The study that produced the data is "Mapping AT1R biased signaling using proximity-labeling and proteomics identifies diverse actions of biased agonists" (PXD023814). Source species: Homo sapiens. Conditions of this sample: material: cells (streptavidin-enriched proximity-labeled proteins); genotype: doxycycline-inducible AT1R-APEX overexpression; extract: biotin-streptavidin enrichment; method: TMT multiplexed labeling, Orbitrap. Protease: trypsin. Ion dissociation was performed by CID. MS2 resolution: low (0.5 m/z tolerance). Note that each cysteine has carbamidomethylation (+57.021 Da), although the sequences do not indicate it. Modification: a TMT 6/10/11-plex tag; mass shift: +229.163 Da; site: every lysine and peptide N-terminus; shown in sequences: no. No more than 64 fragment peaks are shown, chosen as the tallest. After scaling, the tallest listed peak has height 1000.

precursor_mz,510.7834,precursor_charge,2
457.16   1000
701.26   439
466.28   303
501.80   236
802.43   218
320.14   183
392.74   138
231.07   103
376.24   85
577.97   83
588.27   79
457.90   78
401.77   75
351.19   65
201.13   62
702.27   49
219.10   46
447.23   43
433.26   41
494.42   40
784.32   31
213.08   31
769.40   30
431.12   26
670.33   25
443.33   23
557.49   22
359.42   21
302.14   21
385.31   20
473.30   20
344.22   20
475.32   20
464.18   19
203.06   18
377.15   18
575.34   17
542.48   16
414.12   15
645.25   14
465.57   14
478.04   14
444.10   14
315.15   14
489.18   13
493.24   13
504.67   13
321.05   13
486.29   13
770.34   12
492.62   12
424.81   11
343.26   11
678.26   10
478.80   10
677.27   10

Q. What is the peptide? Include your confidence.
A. NLMITEA [secure, 98%]

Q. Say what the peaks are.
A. y2 (219.10), y3 (320.14), y4 (433.26), b2 (457.16), b3 (588.27), b4 (701.26), b5 (802.43), y2-H2O (201.13), y3-H2O (302.14), b5-H2O (784.32), parent-H2O^2 (501.80), b4 isotope (702.27)

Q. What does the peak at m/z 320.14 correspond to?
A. The peak at m/z 320.14 belongs to y3, i.e. the last 3 residues (TEA), charge 1+.

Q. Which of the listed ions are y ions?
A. y2, y3 and y4.

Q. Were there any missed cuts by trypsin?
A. Zero.

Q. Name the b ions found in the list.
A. b2, b3, b4 and b5.